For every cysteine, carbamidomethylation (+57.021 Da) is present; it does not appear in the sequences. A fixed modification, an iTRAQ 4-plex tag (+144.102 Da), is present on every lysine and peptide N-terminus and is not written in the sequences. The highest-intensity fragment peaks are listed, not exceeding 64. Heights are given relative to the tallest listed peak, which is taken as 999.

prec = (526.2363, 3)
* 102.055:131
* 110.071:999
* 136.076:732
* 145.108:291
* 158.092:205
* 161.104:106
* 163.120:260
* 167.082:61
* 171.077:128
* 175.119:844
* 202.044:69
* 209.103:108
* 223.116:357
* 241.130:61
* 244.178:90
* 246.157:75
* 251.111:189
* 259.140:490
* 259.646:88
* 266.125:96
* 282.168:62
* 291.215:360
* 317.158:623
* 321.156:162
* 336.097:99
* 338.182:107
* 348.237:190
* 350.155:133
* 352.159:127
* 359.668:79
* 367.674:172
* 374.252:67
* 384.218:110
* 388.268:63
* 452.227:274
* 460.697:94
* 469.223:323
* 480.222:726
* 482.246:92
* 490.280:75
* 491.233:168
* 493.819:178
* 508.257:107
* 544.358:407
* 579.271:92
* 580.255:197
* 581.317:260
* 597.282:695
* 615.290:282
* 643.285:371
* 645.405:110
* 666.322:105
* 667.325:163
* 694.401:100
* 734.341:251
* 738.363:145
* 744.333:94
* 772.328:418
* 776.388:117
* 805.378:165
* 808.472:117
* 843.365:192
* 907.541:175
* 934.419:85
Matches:
1) GDYYEAHQMYR, almost certain
Mods: only the fixed ones
Precursor mass error: -1.7 ppm
Intensity explained: 60%
Bond coverage: 9 of 10
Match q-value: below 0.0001
Protein: Golgi to ER traffic protein 4 homolog (Get4, Q9D1H7)
Location: 37-47
Precursor neutral mass: 1575.687 Da
Stretches of unproven order: G1-D2
Labelled peaks:
175.119  y1
338.182  y2
469.223  y3
597.282  y4
734.341  y5
367.674  y5++
805.378  y6
934.419  y7
317.158  b2
480.222  b3
643.285  b4
772.328  b5
843.365  b6
158.092  y1-NH3
321.156  y2-NH3
579.271  y4-H2O
580.255  y4-NH3
452.227  a3
615.290  a4
744.333  a5
209.103  internal AH
266.125  internal HQ
102.055  imm. E
110.071  imm. H
136.076  imm. Y
145.108  cleaved tag

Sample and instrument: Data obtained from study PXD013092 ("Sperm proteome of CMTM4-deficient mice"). Species of origin: Mus musculus. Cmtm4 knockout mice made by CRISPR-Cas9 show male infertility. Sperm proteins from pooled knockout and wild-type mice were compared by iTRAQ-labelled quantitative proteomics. Conditions of this sample: material: sperm; itraq mix: Cmtm4 knockout and wild type. Proteins were digested with trypsin. What were the spectra measured on? Q Exactive.